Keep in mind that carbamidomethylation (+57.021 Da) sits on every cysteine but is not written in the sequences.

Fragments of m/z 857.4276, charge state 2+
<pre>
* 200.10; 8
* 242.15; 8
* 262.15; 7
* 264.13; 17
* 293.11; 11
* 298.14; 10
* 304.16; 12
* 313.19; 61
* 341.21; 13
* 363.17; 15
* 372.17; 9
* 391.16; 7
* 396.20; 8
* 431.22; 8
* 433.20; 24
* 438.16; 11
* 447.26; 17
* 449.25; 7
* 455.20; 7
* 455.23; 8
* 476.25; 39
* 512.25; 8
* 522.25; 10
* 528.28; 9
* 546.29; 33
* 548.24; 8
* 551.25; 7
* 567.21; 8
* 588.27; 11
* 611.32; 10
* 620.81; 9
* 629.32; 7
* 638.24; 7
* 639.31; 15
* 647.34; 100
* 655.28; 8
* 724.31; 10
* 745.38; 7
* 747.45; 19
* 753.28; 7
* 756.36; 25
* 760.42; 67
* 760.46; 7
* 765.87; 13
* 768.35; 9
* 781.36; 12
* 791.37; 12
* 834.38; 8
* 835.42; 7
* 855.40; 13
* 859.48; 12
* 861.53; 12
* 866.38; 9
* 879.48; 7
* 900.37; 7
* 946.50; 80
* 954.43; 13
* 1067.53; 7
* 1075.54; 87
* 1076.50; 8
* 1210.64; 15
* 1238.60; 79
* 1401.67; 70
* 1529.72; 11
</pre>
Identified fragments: 647.34: y5 | 1075.54: y8 | 946.50: y7 | 1238.60: y9 | 1401.67: y10 | 760.42: y6 | 313.19: b3 | 476.25: b4 | 546.29: y4 | 756.36: y11-H2O(2+) | 433.20: y3 | 363.17: internal AQY | 639.31: b5 | 954.43: b7 | 304.16: y2 | 1529.72: y11 | 611.32: a5 | 528.28: y4-H2O | 768.35: b6 | 200.10: internal AQ | 629.32: y5-H2O | 1067.53: b8 | 455.20: internal QYY
Peptide call: LAQYYEWLTLEER
How sure: 0.99
Modified residues: none | Calculated mass: 1712.8410 Da | Intensity explained: 66% | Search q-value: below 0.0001 | Protein: AP-4 complex subunit sigma (At2g19790, O82201) | Location: 17-29 | Species: Arabidopsis thaliana

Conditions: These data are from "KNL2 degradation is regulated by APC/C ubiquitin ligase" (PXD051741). This sample is of Arabidopsis thaliana origin. Conditions of this sample: extract: IgG bead affinity purification, in-gel tryptic digest. For digestion, trypsin was used. Source instrument: maXis.